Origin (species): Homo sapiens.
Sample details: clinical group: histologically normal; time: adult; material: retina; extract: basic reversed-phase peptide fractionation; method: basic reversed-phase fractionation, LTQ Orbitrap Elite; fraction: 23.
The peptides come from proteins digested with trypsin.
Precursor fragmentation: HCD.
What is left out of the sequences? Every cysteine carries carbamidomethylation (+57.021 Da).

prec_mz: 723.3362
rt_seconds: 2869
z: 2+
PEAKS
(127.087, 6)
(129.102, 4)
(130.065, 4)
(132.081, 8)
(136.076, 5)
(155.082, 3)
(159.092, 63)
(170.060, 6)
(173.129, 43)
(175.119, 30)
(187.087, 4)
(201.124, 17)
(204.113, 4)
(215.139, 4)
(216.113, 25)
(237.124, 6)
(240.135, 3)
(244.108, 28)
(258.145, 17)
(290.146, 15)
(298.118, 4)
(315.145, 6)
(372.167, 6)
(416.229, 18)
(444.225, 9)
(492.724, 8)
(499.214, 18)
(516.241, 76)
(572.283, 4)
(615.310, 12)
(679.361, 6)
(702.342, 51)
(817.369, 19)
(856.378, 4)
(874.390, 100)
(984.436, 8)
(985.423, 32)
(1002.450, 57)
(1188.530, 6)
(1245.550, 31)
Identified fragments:
m/z 874.390: y8+
m/z 516.241: y4+
m/z 159.092: imm. W
m/z 1002.450: y9+
m/z 702.342: y6+
m/z 173.129: a2+
m/z 985.423: y9-NH3+
m/z 1245.550: y11+
m/z 175.119: y1+
m/z 244.108: int. GW
m/z 216.113: int. GW-CO
m/z 817.369: y7+
m/z 416.229: a4+
m/z 499.214: y4-NH3+
m/z 201.124: b2+
m/z 258.145: b3+
m/z 290.146: y2+
m/z 615.310: y5+
m/z 444.225: b4+
m/z 492.724: y9-H2O++
m/z 984.436: y9-H2O+
m/z 1188.530: y10+
m/z 372.167: int. GWQ
m/z 315.145: int. WQ
m/z 572.283: b5+
m/z 856.378: y8-H2O+
m/z 240.135: b3-H2O+
Candidate: SLGWQGN[Deamidated]SVPEDR 0.99
Modifications: deamidation on N7
Theoretical neutral mass: 1444.6583 Da
Error: -0.3 ppm
Bonds covered: 10 of 12
Source protein: Septin-4 (SEPTIN4, O43236)
Protein positions: 4-16
Taxon: Homo sapiens
Measured neutral mass: 1444.658 Da
Residues whose order the peaks leave open: S1-L2, P10-E11